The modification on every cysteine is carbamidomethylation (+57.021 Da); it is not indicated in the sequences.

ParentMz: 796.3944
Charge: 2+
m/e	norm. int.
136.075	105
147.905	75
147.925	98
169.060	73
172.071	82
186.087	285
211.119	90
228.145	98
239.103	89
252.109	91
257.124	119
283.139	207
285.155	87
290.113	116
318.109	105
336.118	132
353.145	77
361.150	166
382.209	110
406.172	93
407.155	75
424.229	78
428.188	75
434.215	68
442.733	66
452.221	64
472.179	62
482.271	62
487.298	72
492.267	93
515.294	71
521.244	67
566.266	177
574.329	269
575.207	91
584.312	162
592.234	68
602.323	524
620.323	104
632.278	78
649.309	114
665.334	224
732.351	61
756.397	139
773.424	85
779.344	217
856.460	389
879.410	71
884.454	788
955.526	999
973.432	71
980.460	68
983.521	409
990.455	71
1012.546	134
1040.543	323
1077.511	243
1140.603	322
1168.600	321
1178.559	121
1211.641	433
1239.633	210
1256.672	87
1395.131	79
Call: ARISSSPGQVGQANGY, probability 0.99
Chemical formula: C66H106N22O24
Monoisotopic mass: 1590.7750 Da
Precursor mass error: -0.5 ppm
From protein: Small ribosomal subunit protein eS8 (rps-8, P48156)
Organism: Caenorhabditis elegans
Residues the ladder does not order: A1-R2, I3-S5, P7-G8, G15-Y16
Assignments: Y immonium at 136.075, int NG at 172.071, int GQ at 186.087, b2-NH3 at 211.119, b2 at 228.145, y2 at 239.103, int GQA at 257.124, int PGQ at 283.139, int GQV at 285.155, y3-NH3 at 336.118, y3 at 353.145, int PGQV at 382.209, y4-H2O at 406.172, y4-NH3 at 407.155, b9-NH3++ at 434.215, b9++ at 442.733, a5 at 487.298, b10++ at 492.267, b5 at 515.294, a6 at 574.329, b6-H2O at 584.312, y6-NH3 at 592.234, b6 at 602.323, b13++ at 620.323, b8 at 756.397, a9 at 856.460, b9 at 884.454, a10 at 955.526, y10-NH3 at 973.432, b10 at 983.521, y10 at 990.455, a11 at 1012.546, b11 at 1040.543, a12 at 1140.603, b12 at 1168.600, a13 at 1211.641, b13 at 1239.633

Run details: Derived from Caenorhabditis elegans. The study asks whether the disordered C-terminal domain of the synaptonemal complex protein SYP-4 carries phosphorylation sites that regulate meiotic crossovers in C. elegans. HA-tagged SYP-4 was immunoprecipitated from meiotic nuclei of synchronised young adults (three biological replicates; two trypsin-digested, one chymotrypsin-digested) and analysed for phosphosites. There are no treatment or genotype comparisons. Sample conditions: strain: syp-4::ha(ie29); gfp::cosa-1(meIs8); genotype: HA-tagged SYP-4, GFP-tagged COSA-1; material: meiotic nuclei from germline; time: young adult (48 hours after L1); medium: peptone-enriched nematode growth medium with E. coli OP50; treatment: bait: anti-HA antibody (SYP-4::HA); extract: anti-HA immunoprecipitation, in-gel digestion. The proteins were cleaved with chymotrypsin.